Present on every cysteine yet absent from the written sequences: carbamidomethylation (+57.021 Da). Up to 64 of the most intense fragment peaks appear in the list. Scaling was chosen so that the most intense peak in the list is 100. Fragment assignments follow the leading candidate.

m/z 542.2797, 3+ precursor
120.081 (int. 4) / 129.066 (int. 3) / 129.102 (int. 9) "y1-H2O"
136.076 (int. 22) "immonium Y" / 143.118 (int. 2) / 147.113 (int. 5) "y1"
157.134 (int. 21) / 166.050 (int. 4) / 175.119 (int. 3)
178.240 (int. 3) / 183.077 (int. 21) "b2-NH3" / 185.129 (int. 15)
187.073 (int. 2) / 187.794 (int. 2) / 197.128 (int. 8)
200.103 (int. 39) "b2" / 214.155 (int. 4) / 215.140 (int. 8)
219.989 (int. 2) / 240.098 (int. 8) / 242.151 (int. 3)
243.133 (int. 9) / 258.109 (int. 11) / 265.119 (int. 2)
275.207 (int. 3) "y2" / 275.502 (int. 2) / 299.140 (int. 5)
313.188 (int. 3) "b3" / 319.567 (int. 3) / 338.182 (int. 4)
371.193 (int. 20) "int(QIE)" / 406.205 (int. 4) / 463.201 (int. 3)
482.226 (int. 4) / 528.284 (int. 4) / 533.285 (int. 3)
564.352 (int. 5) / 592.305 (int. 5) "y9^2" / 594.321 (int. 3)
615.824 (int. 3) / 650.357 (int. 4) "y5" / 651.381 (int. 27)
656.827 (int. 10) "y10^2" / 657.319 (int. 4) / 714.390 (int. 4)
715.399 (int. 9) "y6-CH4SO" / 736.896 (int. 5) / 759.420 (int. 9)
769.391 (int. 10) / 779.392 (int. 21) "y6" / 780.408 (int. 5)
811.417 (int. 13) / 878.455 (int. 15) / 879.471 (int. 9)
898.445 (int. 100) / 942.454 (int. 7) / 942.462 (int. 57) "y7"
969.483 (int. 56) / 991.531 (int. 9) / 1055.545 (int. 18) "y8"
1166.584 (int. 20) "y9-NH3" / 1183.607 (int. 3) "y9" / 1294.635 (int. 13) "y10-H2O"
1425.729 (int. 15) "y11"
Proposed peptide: AQIEQIYEEM(+15.99)VKK
Probability correct: 0.99
Chemical formula: C71H117N17O24S
Intensity explained: 41%
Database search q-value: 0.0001
Observed mass: 1623.817 Da

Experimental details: Species in the dataset: Spodoptera frugiperda and Trichoplusia ni. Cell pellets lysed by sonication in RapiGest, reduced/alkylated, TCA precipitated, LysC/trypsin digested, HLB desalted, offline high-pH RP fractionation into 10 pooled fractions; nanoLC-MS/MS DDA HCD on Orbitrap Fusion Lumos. The sample: strain: High Five; material: cells; extract: tryptic peptides, high pH reversed-phase prefractionated; method: MaxQuant Andromeda peak list, HCD FTMS. Protein digestion was performed with trypsin. Charge deconvolution was applied to those fragments whose charge was readable.